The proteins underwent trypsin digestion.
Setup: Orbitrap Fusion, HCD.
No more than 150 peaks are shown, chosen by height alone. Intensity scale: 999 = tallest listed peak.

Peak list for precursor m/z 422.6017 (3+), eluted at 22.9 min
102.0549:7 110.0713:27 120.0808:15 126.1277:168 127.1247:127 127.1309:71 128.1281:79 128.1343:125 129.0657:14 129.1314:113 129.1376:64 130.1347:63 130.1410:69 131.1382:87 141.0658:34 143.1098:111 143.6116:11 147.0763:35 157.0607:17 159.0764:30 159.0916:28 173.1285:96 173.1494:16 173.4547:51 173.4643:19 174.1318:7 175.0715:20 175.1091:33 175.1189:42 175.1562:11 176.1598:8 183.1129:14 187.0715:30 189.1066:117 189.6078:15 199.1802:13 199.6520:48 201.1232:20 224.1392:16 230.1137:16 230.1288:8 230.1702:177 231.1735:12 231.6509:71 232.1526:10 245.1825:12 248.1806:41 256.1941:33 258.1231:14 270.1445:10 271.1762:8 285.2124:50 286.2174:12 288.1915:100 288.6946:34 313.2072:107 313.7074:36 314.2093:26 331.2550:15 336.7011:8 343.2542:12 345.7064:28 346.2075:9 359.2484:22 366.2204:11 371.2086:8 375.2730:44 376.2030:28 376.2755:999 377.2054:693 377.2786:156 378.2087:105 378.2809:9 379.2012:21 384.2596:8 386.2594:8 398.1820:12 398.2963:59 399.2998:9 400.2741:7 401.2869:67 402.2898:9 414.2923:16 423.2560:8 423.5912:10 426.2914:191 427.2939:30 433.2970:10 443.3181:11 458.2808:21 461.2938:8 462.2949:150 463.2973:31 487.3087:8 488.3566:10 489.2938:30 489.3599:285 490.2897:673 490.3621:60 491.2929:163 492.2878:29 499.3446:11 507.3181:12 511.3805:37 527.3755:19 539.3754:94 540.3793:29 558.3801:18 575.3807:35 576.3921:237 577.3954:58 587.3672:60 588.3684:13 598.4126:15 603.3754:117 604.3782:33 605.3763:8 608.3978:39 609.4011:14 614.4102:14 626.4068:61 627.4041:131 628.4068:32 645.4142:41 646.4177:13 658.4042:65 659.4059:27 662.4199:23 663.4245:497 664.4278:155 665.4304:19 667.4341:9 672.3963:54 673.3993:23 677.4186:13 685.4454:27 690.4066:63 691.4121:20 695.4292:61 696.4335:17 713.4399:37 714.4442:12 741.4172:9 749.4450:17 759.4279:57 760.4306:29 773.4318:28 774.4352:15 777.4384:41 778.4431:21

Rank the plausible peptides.
  [TMT6plex]-M[Oxidation]LISSIK[TMT6plex], secure, 99%

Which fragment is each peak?
tag reporter: 126.1277
tag reporter: 127.1247
tag reporter: 127.1309
tag reporter: 128.1281
tag reporter: 128.1343
tag reporter: 129.1314
tag reporter: 129.1376
tag reporter: 130.1347
tag reporter: 130.1410
tag reporter: 131.1382
internal SS-CO: 147.0763
internal SS-H2O: 157.0607
internal IS-CO: 173.1285
internal SS: 175.0715
internal IS-H2O: 183.1129
internal IS: 201.1232
cleaved tag: 230.1702
cleaved tag isotope: 231.1735
y2++: 245.1825
internal LIS: 314.2093
y1-NH3: 359.2484
y1: 376.2755
b1: 377.2054
y1 isotope: 377.2786
b1 isotope: 378.2087
y1 2nd isotope: 378.2809
b2-CH4SO: 426.2914
b2-CH4SO isotope: 427.2939
a2: 462.2949
a2 isotope: 463.2973
y2: 489.3599
b2: 490.2897
y2 isotope: 490.3621
b2 isotope: 491.2929
b3-CH4SO: 539.3754
b3-CH4SO isotope: 540.3793
y3-H2O: 558.3801
a3: 575.3807
y3: 576.3921
y3 isotope: 577.3954
b3: 603.3754
b3 isotope: 604.3782
b3 2nd isotope: 605.3763
b4-CH4SO: 626.4068
y4-H2O: 645.4142
y4-H2O isotope: 646.4177
y4: 663.4245
y4 isotope: 664.4278
y4 2nd isotope: 665.4304
b4-H2O: 672.3963
b4-H2O isotope: 673.3993
b4: 690.4066
b4 isotope: 691.4121
b5-CH4SO: 713.4399
b5-CH4SO isotope: 714.4442
a5: 749.4450
b5-H2O: 759.4279
b5-H2O isotope: 760.4306
b5: 777.4384
b5 isotope: 778.4431

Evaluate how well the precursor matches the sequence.
The calculated m/z equals 422.6016; accordingly, the error equals +0.2 ppm.

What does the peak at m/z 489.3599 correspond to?
m/z 489.3599 is due to y2, that is, the last 2 residues (IK), charge 1+.